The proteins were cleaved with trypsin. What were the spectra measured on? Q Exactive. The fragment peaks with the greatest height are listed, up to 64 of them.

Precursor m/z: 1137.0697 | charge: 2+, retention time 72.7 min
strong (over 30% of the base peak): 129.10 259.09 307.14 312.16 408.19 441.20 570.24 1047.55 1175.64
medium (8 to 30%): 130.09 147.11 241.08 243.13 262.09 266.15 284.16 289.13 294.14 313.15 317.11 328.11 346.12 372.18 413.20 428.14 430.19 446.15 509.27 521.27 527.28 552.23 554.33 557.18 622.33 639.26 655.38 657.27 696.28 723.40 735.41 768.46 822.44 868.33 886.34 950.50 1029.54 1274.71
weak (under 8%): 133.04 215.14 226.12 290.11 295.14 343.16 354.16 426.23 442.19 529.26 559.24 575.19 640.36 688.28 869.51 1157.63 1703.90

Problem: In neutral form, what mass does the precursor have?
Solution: It comes to 2272.125 Da, via (m/z − 1.00728) × 2.

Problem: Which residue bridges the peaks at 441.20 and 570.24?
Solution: The gap is 129.04, which matches glutamate (E), residue mass 129.04.

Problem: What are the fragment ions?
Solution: [(147.11, "y1"), (307.14, "y2"), (408.19, "y3"), (521.27, "y4"), (622.33, "y5"), (735.41, "y6"), (822.44, "y7"), (950.50, "y9"), (1047.55, "y10"), (1175.64, "y11"), (1274.71, "y12"), (1703.90, "y17"), (312.16, "b3"), (441.20, "b4"), (570.24, "b5"), (657.27, "b6"), (886.34, "b9"), (129.10, "y1-H2O"), (130.09, "y1-NH3"), (289.13, "y2-H2O"), (290.11, "y2-NH3"), (1029.54, "y10-H2O"), (1157.63, "y11-H2O"), (294.14, "b3-H2O"), (552.23, "b5-H2O"), (639.26, "b6-H2O"), (696.28, "b7-H2O"), (868.33, "b9-H2O"), (284.16, "a3"), (413.20, "a4"), (215.14, "int LT"), (226.12, "int PGA"), (241.08, "int EE-H2O"), (243.13, "int LE"), (259.09, "int EE"), (262.09, "int TC[+57.0215]"), (313.15, "int PGAS"), (317.11, "int SGGD"), (328.11, "int EES-H2O"), (343.16, "int GGDL"), (346.12, "int EES"), (354.16, "int LEE-H2O"), (372.18, "int LEE"), (426.23, "int PGASL"), (527.28, "int PGASLT"), (133.04, "immonium C(cam)")]

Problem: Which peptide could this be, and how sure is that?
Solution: [-17.0265]-QSLEESGGDLVKPGASLTLTC[+57.0215]K
Est. probability: 99%

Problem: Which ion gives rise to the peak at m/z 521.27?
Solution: m/z 521.27 is due to y4, that is, the last 4 residues (LTCK), charge 1+.

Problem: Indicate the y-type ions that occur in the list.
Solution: y1, y2, y3, y4, y5, y6, y7, y9, y10, y11, y12 and y17.

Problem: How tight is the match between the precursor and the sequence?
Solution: Calculated m/z: 1137.0701; error: -0.4 ppm.

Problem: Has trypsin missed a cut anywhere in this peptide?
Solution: Zero.